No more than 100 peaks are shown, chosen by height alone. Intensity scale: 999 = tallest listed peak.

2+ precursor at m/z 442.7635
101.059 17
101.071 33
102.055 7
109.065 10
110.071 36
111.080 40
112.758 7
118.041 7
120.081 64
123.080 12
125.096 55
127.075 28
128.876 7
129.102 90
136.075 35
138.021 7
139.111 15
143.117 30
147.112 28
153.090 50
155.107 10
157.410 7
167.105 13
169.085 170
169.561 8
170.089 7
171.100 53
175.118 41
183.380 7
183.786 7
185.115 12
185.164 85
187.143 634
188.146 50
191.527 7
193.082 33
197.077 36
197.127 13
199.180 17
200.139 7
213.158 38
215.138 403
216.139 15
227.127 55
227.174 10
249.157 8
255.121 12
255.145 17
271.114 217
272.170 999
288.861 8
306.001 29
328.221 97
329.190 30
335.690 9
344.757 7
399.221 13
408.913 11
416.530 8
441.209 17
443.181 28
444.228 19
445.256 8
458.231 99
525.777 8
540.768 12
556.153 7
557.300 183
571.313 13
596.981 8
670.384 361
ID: TLLVADPR [98%]
Chemical formula: C39H69N11O12; Calculated monoisotopic mass: 883.5127 Da; Matched intensity: 68%; Backbone bonds with an ion: 5 of 7; Precursor neutral mass: 883.512 Da; Order not shown by the fragments: T1-L2, A5-D6
Explained peaks: [(272.170, "y2"), (187.143, "a2"), (215.138, "b2"), (670.384, "y6"), (557.300, "y5"), (458.231, "y4"), (328.221, "b3"), (185.164, "LV-28 internal"), (188.146, "a2 iso1"), (175.118, "y1"), (213.158, "LV internal"), (199.180, "LL-28 internal"), (255.145, "y2-17"), (216.139, "b2 iso1"), (399.221, "LVAD internal"), (197.127, "b2-18"), (227.174, "LL internal")]

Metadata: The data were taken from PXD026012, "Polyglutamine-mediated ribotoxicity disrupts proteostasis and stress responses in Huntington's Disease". Species in the dataset: Homo sapiens and Mus musculus. The digestion used trypsin. The software merged each recognised isotope cluster into one peak at charge 1.